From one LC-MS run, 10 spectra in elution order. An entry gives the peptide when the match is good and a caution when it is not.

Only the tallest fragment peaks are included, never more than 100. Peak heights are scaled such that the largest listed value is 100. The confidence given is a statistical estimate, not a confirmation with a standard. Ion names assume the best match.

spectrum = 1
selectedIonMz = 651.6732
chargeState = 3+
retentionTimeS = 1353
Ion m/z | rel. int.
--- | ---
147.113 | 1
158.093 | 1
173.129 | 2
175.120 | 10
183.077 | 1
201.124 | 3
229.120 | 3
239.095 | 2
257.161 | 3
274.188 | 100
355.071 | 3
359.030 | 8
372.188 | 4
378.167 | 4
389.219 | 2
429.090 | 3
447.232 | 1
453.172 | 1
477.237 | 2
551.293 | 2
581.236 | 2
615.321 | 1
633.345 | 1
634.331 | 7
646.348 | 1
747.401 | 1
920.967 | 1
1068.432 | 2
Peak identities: y3-NH3 372.188; a2 201.124; b2 229.120; y3 389.219; y5 646.348; y1 147.113; y6 747.401
Call: IDLEEKNINHTKEQNK (0.90)
Calculated monoisotopic mass: 1951.9963 Da
Species: Plasmodium falciparum

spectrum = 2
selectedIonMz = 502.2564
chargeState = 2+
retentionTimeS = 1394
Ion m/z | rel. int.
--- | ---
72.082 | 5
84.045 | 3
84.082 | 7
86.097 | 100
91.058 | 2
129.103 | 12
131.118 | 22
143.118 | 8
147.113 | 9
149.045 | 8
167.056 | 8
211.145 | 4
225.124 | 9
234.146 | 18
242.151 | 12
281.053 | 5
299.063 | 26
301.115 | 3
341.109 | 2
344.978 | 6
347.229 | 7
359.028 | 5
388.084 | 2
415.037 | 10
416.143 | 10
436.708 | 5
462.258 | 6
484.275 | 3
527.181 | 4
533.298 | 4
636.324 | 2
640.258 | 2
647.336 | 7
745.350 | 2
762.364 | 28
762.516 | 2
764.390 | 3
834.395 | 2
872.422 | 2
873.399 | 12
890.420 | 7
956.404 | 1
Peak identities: imm L/I 86.097; y7 762.364; y2 234.146; y8-NH3 873.399; y1-H2O 129.103; b2 242.151; int(DNAD) 416.143; b2-NH3 225.124; y1 147.113; y3 347.229; y8 890.420; imm K-NH3 84.082; y6 647.336; y4 462.258; y8-H2O++ 436.708; y5 533.298; int(DNA) 301.115; imm Q-NH3 84.045; y8-H2O 872.422; b6-NH3 640.258
Call: IQDNADISK (0.99)
Calculated monoisotopic mass: 1002.4982 Da
Species: Plasmodium falciparum

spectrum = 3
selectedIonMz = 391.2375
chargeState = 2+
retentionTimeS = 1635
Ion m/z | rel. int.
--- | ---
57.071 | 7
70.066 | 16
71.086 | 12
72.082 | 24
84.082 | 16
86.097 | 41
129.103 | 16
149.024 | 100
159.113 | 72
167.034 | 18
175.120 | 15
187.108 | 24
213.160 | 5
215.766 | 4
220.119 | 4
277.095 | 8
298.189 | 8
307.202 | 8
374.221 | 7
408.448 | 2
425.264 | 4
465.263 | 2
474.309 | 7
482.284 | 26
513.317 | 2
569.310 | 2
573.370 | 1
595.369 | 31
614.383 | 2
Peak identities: a2 159.113; imm L/I 86.097; y5 595.369; y4 482.284; b2 187.108; imm V 72.082; y1 175.120; y5++ 298.189; int(VL) 213.160; y3 425.264; y4-NH3 465.263
Call: SVLGIHR (0.95)
Calculated monoisotopic mass: 780.4606 Da
Species: Plasmodium falciparum

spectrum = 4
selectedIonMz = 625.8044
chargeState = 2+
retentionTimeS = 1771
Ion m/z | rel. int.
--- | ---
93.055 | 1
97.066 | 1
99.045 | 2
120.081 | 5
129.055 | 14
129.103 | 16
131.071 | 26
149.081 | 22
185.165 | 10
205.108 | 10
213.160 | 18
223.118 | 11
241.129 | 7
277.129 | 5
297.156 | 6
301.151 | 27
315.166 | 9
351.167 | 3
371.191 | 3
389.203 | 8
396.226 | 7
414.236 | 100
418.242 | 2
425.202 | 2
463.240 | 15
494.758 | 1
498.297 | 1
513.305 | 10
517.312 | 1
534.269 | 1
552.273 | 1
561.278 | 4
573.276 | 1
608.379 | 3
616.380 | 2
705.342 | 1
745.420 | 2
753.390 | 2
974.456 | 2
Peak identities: imm F 120.081; y6 745.420; y5 616.380; y3 418.242; y4 517.312; y8++ 494.758; y9++ 552.273
Call: FDDQEVVKDR (0.90)
Calculated monoisotopic mass: 1249.5939 Da
Species: Plasmodium falciparum

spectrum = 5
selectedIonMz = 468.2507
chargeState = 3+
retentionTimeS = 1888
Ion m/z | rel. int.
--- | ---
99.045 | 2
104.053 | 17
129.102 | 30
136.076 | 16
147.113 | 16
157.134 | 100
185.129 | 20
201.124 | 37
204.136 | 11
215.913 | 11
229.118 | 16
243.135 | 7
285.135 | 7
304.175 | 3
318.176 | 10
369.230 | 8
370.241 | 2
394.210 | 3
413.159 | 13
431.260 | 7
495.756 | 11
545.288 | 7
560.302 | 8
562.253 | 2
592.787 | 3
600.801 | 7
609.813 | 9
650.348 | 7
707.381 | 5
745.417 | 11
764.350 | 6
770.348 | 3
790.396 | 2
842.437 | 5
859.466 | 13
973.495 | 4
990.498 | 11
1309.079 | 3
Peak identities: a2 157.134; int(EV-CO) 201.124; y1-H2O 129.102; b2 185.129; imm M 104.053; y1 147.113; int(EV) 229.118; y8 859.466; y2 204.136; y9 990.498; y9++ 495.756; y7 745.417; y3 318.176; y11++ 609.813; y5 560.302; y11-H2O++ 600.801; y10++ 545.288; y4 431.260; int(IE) 243.135; y8-NH3 842.437; y9-NH3 973.495
Call: AIEVMNGKEINGK (0.99)
Calculated monoisotopic mass: 1401.7286 Da
Species: Plasmodium falciparum

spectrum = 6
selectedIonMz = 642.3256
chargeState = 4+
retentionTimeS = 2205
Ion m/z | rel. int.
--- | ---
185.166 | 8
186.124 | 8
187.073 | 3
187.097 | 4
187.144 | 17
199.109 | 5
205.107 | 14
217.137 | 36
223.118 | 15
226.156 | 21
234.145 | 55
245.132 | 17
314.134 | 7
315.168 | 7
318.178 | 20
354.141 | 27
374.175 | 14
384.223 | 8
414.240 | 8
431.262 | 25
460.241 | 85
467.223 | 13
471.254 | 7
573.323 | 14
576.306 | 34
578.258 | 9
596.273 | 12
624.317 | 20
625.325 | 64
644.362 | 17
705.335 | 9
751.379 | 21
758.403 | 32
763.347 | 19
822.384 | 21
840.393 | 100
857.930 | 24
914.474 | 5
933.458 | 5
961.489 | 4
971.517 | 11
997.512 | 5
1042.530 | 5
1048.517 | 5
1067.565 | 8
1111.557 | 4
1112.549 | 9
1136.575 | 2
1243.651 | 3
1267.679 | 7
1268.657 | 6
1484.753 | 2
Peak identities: b7 840.393; y4 460.241; y2 234.145; a2 217.137; y16+++ 576.306; y7 758.403; int(HTD) 354.141; y14++ 751.379; b7-H2O 822.384; int(PK) 226.156; b5 624.317; b2 245.132; y6 644.362; b3 374.175; y5 573.323; int(LHTD) 467.223; y9 971.517; int(GK) 186.124; int(TDP) 314.134; b9-NH3 1048.517
Call: LMELHTDPKEESGKNVNALPESK (0.99)
Calculated monoisotopic mass: 2565.2745 Da
Species: Plasmodium falciparum

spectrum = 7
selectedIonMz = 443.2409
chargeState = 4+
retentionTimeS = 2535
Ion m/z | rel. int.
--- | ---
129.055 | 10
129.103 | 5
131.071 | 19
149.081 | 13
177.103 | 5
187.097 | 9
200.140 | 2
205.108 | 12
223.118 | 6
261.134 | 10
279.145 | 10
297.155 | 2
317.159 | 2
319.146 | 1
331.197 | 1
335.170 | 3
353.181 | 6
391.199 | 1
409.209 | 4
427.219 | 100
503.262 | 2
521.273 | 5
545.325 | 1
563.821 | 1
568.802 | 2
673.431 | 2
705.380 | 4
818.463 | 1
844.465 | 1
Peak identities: y1-H2O 129.103; b5 521.273; y6 705.380; y2-H2O 200.140; b5-H2O 503.262; y10++ 568.802; y7 818.463
Call: KTFSGIGFNLTEKEAK (0.90)
Calculated monoisotopic mass: 1768.9359 Da
Species: Plasmodium falciparum

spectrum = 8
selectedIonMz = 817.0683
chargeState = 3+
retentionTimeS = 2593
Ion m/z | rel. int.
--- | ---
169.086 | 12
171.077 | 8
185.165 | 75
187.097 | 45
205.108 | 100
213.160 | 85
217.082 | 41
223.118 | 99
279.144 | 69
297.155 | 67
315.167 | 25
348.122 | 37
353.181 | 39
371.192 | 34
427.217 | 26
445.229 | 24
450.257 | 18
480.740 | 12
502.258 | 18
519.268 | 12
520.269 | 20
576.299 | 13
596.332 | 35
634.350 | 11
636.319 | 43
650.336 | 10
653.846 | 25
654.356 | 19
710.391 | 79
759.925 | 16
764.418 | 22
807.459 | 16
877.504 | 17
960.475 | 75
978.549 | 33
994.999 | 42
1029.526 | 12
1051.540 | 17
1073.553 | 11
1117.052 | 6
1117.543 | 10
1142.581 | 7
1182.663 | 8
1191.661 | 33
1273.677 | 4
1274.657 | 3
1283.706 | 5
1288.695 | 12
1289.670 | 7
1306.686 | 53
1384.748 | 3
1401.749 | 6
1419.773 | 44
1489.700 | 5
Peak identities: y9 960.475; y18++ 994.999; b2 217.082; b3 348.122; y19++ 1051.540; y9++ 480.740; y12 1288.695; y10 1073.553; y6 634.350; y20++ 1117.052; b13 1489.700
Call: TDMLSLQNEESKIPNDKSANSK (0.45); TDMLSIQNEESKIPNDKSANSK (0.45)
Mass alone cannot separate the I and L versions.

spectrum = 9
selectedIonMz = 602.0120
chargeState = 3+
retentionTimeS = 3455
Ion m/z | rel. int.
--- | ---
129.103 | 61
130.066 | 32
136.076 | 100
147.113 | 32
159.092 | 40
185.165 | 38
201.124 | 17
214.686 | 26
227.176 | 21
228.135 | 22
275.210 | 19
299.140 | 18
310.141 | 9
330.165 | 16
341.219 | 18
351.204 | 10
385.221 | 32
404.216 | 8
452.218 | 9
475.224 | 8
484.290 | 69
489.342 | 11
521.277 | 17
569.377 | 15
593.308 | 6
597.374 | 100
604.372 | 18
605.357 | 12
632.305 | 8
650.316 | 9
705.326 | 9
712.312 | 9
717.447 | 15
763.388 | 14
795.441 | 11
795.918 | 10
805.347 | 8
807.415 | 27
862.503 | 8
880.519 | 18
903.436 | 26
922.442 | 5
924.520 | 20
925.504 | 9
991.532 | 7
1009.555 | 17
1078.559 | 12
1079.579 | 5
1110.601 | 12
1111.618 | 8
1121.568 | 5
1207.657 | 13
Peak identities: imm Y 136.076; b5 597.374; b4 484.290; y1-H2O 129.103; y1 147.113; b3 385.221; b8 924.520; y2 275.210; y7 880.519; y5 604.372; y8 1009.555; int(IDT) 330.165; a5 569.377; y6 717.447; y10 1207.657; y9 1110.601; y4 489.342; y7-H2O 862.503
Call: RIDVIPTEYIDTIKK (0.99)
Calculated monoisotopic mass: 1803.0142 Da
Species: Plasmodium falciparum

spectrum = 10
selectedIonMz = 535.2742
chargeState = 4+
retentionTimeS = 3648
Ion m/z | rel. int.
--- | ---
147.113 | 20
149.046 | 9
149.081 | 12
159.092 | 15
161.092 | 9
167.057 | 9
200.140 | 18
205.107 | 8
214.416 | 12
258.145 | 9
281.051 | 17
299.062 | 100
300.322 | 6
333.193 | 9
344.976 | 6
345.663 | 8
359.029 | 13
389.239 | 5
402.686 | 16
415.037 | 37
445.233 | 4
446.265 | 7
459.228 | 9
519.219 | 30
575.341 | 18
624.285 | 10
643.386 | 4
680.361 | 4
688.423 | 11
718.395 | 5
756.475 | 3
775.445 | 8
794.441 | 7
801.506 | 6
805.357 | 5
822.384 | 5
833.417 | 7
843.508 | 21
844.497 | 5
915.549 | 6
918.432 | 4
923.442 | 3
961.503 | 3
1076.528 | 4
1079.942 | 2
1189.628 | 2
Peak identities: y1 147.113; imm W 159.092; y2 333.193; a2 161.092; y7 833.417; y6 718.395; y9 1076.528; y8 961.503; y10 1189.628
Call: STEQFKDLIDKDGNTLWK (0.90)
Calculated monoisotopic mass: 2137.0691 Da
Species: Plasmodium falciparum

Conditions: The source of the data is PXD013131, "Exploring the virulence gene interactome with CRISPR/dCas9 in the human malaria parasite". Sample species: Plasmodium falciparum 3D7. Experimental condition: strain: 3D7. The protease used was trypsin. Fragmentation by HCD; spectra measured on Q Exactive HF-X.